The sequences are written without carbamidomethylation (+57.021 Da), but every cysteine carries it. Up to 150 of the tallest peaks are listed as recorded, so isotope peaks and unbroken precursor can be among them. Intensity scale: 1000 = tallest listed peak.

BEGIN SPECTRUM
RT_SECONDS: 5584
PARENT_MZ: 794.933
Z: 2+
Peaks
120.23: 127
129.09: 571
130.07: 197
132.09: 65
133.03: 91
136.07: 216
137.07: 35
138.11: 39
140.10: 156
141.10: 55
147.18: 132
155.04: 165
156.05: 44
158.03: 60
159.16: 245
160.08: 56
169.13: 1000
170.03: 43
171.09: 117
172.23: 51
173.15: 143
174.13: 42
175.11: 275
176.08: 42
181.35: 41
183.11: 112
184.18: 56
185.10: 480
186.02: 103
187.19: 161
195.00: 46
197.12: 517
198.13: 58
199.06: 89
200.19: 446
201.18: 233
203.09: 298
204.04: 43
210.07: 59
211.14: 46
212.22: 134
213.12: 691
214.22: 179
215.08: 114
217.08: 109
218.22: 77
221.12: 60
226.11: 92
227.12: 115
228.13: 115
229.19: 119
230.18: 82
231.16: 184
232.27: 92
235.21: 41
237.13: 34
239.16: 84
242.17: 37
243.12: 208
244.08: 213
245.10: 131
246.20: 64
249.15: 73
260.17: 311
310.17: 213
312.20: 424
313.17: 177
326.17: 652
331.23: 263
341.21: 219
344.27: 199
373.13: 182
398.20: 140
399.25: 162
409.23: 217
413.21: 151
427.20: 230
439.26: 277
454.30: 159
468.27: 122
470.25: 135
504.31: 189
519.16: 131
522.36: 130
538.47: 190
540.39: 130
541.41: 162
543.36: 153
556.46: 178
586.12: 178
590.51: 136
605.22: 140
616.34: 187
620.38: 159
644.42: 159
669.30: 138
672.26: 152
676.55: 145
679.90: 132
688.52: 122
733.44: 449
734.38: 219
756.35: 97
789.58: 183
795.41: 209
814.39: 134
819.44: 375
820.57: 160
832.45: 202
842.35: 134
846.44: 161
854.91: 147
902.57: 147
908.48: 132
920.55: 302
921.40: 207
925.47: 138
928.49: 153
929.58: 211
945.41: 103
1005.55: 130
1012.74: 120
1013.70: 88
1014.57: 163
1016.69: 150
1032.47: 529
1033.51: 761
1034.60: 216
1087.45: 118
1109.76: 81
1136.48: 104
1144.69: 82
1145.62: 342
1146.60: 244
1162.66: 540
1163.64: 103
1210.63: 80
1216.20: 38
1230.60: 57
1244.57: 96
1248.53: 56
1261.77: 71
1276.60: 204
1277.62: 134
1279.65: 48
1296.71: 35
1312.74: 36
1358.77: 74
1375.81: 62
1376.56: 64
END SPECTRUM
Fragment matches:
* 132.09 = y1+
* 260.17 = y2+
* 331.23 = y3+
* 672.26 = y6+
* 819.44 = y7+
* 920.55 = y8+
* 1033.51 = y9+
* 1162.66 = y10+
* 1261.77 = y11+
* 1358.77 = y12+
* 679.90 = y12++
* 231.16 = b2+
* 427.20 = b4+
* 669.30 = b6+
* 242.17 = y2-H2O+
* 243.12 = y2-NH3+
* 1145.62 = y10-NH3+
* 213.12 = b2-H2O+
* 310.17 = b3-H2O+
* 409.23 = b4-H2O+
* 1312.74 = b12-NH3+
* 203.09 = a2+
* 399.25 = a4+
* 1230.60 = a11+
* 820.57 = y7+ M+1
* 921.40 = y8+ M+1
* 1034.60 = y9+ M+1
* 1146.60 = y10-NH3+ M+1
* 1163.64 = y10+ M+1
Putative peptide: ETPVELTFNQVAKI
Conf.: high, 99%
Could also be: none close
Mods: none; Molecular formula: C72H117N17O23; Monoisotopic mass: 1587.8508 Da; Taxon: Mycolicibacterium smegmatis; Order not shown by the fragments: E1-T2, N9-V11

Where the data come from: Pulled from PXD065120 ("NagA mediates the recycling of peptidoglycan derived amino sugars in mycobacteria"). Sample origin: Mycolicibacterium smegmatis. Experimental condition: material: whole cells; medium: Middlebrook 7H9; time: mid-exponential phase (OD600 0.8); genotype: wild type. Proteins were cut into peptides with trypsin. Instrument = Orbitrap Fusion. Fragments were measured at unit resolution, so match them within 0.5 m/z.